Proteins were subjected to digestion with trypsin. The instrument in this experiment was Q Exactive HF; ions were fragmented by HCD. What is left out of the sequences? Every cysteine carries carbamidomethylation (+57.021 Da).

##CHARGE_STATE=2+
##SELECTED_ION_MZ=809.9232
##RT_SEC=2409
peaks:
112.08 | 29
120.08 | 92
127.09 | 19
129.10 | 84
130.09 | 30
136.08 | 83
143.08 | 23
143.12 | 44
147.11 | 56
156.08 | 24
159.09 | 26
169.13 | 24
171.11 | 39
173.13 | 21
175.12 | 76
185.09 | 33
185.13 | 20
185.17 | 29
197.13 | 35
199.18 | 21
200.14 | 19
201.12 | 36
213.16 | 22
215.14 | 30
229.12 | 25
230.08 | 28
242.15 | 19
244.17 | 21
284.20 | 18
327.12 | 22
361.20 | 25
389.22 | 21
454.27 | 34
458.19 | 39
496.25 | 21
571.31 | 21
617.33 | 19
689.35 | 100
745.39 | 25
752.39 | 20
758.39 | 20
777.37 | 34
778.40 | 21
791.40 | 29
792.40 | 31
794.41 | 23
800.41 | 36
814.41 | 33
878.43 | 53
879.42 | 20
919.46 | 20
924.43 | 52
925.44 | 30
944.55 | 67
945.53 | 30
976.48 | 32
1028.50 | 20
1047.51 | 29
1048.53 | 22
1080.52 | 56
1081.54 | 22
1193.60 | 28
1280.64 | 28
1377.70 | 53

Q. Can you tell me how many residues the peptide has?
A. A total of 15 residues.

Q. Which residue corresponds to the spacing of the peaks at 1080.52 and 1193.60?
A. A difference of 113.08 is observed; it matches leucine or isoleucine (L/I), residue mass 113.08.

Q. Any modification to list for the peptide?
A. Yes, report formylation on K7.

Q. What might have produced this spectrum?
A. AAVPSIK[Formyl]FCLDNGAK (prob. 90%)

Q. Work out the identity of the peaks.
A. 120.08 imm. F; 129.10 y_1-H2O; 130.09 y_1-NH3; 143.08 b_2; 147.11 y_1; 200.14 y_2-H2O; 201.12 y_2-NH3; 242.15 b_3; 389.22 y_4; 454.27 internal PSIK[Formyl]; 617.33 y_6; 689.35 y_12++; 777.37 y_7; 924.43 y_8; 1080.52 y_9; 1193.60 y_10; 1280.64 y_11; 1377.70 y_12

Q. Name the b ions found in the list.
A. b2 and b3.

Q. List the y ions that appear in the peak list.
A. y1, y4, y6, y7, y8, y9, y10, y11 and y12.

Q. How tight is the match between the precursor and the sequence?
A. The calculated m/z is 809.9165, so the error is +8.3 ppm.

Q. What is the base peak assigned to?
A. What appears at m/z 689.35 is y_12++, namely the last 12 residues (PSIKFCLDNGAK), charge 2+.